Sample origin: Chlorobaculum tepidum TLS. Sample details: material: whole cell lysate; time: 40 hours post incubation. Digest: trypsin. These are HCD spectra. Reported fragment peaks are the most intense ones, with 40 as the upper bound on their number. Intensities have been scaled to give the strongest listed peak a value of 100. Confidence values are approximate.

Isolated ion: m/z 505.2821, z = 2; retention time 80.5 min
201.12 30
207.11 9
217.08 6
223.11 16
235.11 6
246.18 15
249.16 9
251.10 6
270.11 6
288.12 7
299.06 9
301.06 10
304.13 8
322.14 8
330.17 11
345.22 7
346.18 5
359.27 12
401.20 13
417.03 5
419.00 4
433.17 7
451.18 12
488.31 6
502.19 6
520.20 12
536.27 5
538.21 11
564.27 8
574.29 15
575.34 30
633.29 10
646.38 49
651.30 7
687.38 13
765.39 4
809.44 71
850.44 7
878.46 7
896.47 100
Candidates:
* ISYASEIVK | firm, 99%
Modified residues: none; Molecular formula: C46H76N10O15; Theoretical neutral mass: 1008.5492 Da; Matched intensity: 77%; Backbone bonds with an ion: 7 of 8; Protein match: SPOR domain-containing protein (CT1496, Q8KCC6); Position in protein: 40-48; Species: Chlorobaculum tepidum; Measured neutral mass: 1008.550 Da
Labelled peaks: {"y8": 896.47, "y7": 809.44, "y6": 646.38, "y5": 575.34, "b2": 201.12, "internal SY-CO": 223.11, "y2": 246.18, "internal ASEI": 401.20, "internal YASE": 451.18, "y3": 359.27, "internal SEI": 330.17, "b6-H2O": 633.29, "internal YA-CO": 207.11, "internal SYA-H2O": 304.13, "internal SYA": 322.14, "y8-H2O": 878.46, "internal ASE": 288.12, "b6": 651.30, "y4": 488.31, "internal YA": 235.11, "internal SE": 217.08, "internal ASE-H2O": 270.11, "internal SY": 251.10, "b3-H2O": 346.18}